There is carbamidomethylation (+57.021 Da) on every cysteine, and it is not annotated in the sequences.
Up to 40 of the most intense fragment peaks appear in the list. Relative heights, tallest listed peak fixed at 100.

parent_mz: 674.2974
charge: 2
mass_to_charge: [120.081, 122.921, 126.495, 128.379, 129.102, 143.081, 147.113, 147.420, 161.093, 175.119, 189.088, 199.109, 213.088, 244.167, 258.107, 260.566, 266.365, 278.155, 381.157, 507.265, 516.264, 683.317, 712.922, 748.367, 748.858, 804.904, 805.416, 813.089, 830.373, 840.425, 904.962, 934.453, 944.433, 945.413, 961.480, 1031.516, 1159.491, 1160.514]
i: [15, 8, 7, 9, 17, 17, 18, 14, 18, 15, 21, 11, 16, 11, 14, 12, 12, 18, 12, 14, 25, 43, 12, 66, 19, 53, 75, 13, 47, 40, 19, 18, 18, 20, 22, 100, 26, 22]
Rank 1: STSQNFFEEMK
How sure: confident, 99%
Calculated mass: 1346.5813 Da; Protein: Ubiquinone biosynthesis protein COQ4 homolog, mitochondrial (LOC113492579, A0A7E5VCA7); Location: 21-31; Taxon: Trichoplusia ni; Measured neutral mass: 1346.580 Da
Explained peaks: 147.11 y1; 278.16 y2; 683.32 y5; 830.37 y6; 944.43 y7; 1159.49 y9; 189.09 b2; 129.10 y1-H2O; 258.11 b3-H2O; 161.09 a2; 120.08 immonium F

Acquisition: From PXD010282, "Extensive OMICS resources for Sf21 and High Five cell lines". Organisms in this study: Spodoptera frugiperda and Trichoplusia ni. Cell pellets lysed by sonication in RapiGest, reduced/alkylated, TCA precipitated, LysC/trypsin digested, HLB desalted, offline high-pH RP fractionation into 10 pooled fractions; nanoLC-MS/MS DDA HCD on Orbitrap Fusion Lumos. Sample details: strain: High Five; material: cells; extract: tryptic peptides, high pH reversed-phase prefractionated; method: MaxQuant Andromeda peak list, HCD FTMS. Digestion was done with trypsin. These are deconvoluted peaks, so an ion of higher charge, the precursor included, can appear at its 1+ m/z.